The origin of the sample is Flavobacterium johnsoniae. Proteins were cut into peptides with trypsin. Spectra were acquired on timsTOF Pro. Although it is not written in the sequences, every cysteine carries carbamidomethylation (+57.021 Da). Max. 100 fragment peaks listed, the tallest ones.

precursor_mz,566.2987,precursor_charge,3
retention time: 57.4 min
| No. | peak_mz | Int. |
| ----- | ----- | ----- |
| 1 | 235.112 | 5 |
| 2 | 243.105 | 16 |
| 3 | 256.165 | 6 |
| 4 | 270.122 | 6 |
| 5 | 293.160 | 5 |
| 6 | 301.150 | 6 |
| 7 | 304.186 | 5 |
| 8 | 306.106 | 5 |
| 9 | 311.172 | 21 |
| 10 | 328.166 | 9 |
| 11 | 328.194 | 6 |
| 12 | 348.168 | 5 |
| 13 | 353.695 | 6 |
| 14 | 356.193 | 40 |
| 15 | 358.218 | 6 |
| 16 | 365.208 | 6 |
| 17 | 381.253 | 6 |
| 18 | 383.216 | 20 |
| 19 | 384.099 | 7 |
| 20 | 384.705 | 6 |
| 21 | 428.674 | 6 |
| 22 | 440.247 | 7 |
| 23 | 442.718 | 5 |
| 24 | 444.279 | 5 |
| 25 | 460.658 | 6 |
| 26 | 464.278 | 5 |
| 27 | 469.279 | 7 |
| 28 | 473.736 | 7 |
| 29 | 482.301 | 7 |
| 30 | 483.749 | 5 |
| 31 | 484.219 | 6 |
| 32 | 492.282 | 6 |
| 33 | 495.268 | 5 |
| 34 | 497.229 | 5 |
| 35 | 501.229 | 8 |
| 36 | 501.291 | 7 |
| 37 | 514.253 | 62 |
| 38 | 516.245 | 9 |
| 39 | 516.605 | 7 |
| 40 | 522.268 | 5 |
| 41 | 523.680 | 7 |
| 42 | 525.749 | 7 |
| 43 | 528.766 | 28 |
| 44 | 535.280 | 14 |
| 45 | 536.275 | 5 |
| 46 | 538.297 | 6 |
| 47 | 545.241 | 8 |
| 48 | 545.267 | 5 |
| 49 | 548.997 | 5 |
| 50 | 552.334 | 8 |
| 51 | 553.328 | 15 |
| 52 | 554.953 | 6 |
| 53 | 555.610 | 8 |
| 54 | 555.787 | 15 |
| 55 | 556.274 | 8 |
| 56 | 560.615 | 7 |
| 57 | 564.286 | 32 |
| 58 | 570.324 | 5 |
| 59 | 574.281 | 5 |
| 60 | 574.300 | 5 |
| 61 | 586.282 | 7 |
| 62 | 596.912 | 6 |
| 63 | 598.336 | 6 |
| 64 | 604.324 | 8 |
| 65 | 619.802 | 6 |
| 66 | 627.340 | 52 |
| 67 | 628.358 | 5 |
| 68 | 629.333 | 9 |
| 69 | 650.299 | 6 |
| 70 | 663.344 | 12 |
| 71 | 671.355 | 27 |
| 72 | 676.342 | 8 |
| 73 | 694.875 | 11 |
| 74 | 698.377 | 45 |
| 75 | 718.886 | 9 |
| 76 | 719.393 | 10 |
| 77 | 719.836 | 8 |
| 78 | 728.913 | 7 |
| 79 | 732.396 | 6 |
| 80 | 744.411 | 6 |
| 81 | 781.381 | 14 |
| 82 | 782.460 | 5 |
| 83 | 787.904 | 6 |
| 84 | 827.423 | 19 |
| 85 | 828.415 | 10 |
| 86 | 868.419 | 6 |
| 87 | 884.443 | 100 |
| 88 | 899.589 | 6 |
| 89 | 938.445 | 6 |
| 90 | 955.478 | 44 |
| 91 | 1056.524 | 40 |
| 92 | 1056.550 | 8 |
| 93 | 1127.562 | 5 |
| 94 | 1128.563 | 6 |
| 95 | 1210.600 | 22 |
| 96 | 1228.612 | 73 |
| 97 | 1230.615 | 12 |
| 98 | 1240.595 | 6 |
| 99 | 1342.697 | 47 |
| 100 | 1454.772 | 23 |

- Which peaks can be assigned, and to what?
  383.216 y3 +AHR, 514.253 y4 +M, 627.340 y5 +I, 698.377 y6 +A, 827.423 y7 +E, 884.443 y8 +G, 955.478 y9 +A, 1056.524 y10 +T, 528.766 y10²⁺, 1127.562 y11 +A, 564.286 y11²⁺, 1228.612 y12 +T, 671.355 y13²⁺ +L, 1454.772 y14 +L, 243.105 b2 +NQ, 356.193 b3 +L, 469.279 b4 +L, 570.324 b5 +T, 497.229 y4-NH3, 938.445 y9-NH3, 1210.600 y12-H2O, 718.886 y14-H2O²⁺, 328.194 a3, 301.150 internal ATAG, 719.393 y14-H2O²⁺ iso1, 1128.563 y11 iso1

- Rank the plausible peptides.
  NQLLTATAGEAIMAHR
Confidence in the match: firm, 99%